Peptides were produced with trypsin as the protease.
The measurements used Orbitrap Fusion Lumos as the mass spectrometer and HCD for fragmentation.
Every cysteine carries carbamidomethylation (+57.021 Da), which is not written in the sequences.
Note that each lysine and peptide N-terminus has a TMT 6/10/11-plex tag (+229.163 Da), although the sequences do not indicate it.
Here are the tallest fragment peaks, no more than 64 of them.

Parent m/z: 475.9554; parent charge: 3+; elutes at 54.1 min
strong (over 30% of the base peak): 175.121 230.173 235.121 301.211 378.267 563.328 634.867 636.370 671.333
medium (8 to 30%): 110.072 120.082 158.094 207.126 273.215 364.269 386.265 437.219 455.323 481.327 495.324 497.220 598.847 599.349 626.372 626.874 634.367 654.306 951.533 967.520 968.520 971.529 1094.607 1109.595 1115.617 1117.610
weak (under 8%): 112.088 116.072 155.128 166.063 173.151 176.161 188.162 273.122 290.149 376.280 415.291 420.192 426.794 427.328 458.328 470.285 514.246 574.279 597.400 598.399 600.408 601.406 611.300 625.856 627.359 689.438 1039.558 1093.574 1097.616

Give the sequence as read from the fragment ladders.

The neutral mass of the precursor (m/z 475.9554, 3+) is 1424.844 Da.

y ladder (C-terminus first), start = water + proton (19.018):
y1 175.121: +156.103 = R
y2 290.149: +115.028 = D
y3 437.219: +147.070 = F
y4 574.279: +137.060 = H
y5 671.333: +97.054 = P
Intact peptide (MH+) less the final y ion: 754.52 = an unresolved gap

Together the steps give <gap 754.52>PHFDR, with each open stretch written as its mass.

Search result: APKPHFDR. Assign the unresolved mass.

754.52 Da is [+229.1629]-APK[+229.1629], whose residues add up to 754.511.
Its calculated mass is 1424.829 Da, and the precursor gives 1424.844.

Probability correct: 99%
Fragment matches: {"175.121": "y1", "230.173": "cleaved tag", "563.328": "y7²⁺", "378.267": "b3²⁺", "671.333": "y5", "301.211": "b1", "235.121": "PH internal", "273.215": "a1", "495.324": "b5²⁺", "626.874": "b7²⁺ M+1", "626.372": "b7²⁺", "455.323": "PK internal", "497.220": "PHFD internal", "110.072": "H immonium", "654.306": "y5-NH3", "120.082": "F immonium", "951.533": "PKPHFD internal", "158.094": "y1-NH3", "437.219": "y3", "207.126": "PH-CO internal", "273.122": "y2-NH3", "470.285": "p-NH3³⁺", "574.279": "y4", "420.192": "y3-NH3", "290.149": "y2", "426.794": "b4²⁺", "427.328": "PK-CO internal", "112.088": "R-NH3 immonium", "689.438": "PKPH internal"}